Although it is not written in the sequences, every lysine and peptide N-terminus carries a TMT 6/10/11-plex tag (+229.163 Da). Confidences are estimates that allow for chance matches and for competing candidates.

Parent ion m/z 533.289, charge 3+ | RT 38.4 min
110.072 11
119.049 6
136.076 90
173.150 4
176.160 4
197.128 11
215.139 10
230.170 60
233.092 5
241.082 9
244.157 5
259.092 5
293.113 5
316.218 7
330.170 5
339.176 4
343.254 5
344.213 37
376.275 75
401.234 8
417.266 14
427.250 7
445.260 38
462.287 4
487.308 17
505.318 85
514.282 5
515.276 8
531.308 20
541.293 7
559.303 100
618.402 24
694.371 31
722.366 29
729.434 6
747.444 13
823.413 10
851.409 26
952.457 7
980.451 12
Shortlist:
1) NTNYEEIEK - very strong, 99%
Mods: only the fixed ones
Calculated monoisotopic mass: 1596.8401 Da
Intensity explained: 89%
Backbone bonds with an ion: 8 of 8
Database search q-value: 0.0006
Interpreted peaks: 376.275 y1, 505.318 y2, 618.402 y3, 747.444 y4, 344.213 b1, 445.260 b2, 559.303 b3, 722.366 b4, 851.409 b5, 980.451 b6, 487.308 y2-H2O, 244.157 y2-H2O²⁺, 729.434 y4-H2O, 427.250 b2-H2O, 541.293 b3-H2O, 316.218 a1, 417.266 a2, 531.308 a3, 694.371 a4, 823.413 a5, 952.457 a6, 241.082 EE-H2O internal, 259.092 EE internal, 293.113 YE internal, 136.076 immonium Y, 230.170 tag ion

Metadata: Species: Lathyrus oleraceus subsp. oleraceus. Conditions of this sample: material: seed protein isolate. Proteins were proteolysed with trypsin. Data were collected with HCD fragmentation on Q Exactive.